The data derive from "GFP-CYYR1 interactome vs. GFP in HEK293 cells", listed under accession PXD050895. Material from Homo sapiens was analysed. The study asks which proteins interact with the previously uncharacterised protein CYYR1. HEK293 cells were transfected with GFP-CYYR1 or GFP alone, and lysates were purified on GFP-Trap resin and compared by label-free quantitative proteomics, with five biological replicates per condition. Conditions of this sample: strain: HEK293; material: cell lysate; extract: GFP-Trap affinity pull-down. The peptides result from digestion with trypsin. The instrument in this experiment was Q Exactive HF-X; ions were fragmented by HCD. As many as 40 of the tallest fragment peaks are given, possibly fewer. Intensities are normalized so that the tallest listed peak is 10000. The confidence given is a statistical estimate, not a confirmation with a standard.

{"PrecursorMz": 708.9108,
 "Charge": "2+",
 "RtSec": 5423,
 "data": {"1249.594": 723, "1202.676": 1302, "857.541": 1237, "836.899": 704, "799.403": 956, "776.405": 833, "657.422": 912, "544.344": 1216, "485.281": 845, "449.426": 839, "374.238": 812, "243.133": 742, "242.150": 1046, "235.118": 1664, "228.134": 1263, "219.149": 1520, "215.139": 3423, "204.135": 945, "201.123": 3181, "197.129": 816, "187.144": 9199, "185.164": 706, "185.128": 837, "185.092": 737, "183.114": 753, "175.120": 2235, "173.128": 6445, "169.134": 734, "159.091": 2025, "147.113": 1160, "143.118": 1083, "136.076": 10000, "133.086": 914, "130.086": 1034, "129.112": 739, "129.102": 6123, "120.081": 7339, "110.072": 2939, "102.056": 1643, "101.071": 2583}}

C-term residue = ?
The residue is lysine (K).

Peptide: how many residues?
14 residues.

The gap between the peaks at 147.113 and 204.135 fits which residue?
It works out to 57.022, which fits glycine (G) (residue mass 57.021).

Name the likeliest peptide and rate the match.
TIECISLIGLAVGK
Match probability: 0.99
Runners-up: none

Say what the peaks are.
147.113 y1, 204.135 y2, 374.238 y4, 544.344 y6, 657.422 y7, 857.541 y9, 1202.676 y12, 215.139 b2, 129.102 y1-18, 130.086 y1-17, 197.129 b2-18, 187.144 a2, 228.134 int(AVG), 242.150 int(GLA), 102.056 immonium E

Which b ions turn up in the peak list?
b2.

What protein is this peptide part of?
Importin-5 (IPO5, O00410), residues 557 to 570.